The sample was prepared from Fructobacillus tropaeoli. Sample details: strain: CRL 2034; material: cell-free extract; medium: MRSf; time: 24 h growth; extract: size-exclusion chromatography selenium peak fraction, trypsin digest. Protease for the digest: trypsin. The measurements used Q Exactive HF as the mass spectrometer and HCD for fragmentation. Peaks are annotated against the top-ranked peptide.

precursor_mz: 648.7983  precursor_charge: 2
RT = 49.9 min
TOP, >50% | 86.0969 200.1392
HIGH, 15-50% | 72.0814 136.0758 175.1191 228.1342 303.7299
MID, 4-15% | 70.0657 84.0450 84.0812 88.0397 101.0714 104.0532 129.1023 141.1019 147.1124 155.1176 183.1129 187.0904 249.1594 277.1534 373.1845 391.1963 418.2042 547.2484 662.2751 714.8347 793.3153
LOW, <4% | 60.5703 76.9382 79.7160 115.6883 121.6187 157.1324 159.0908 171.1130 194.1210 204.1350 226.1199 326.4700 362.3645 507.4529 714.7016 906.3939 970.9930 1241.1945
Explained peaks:
* 175.1191 = y1 +R
* 418.2042 = y3 +NE
* 547.2484 = y4 +E
* 662.2751 = y5 +D
* 793.3153 = y6 +M
* 906.3939 = y7 +L
* 228.1342 = b2 +NI
* 391.1963 = b3 +Y
* 373.1845 = b3-H2O
* 200.1392 = a2
* 249.1594 = int(IY-CO)
* 277.1534 = int(IY)
* 84.0450 = E-H2O immonium
* 86.0969 = L/I immonium
* 88.0397 = D immonium
* 104.0532 = M immonium
* 136.0758 = Y immonium
Candidate sequences:
* NIYLMDENER	0.99
PTMs: none; Elemental formula: C54H85N15O20S; Calculated mass: 1295.5816 Da; Mass error: +0.3 ppm; Cleavages seen: 7 of 9; Protein: Glutamine synthetase (FTRO_0021440, A0A3F3GY18); Location: 377-386; Protein's organism: Fructobacillus tropaeoli; Residues the ladder does not order: N1-I2, N8-E9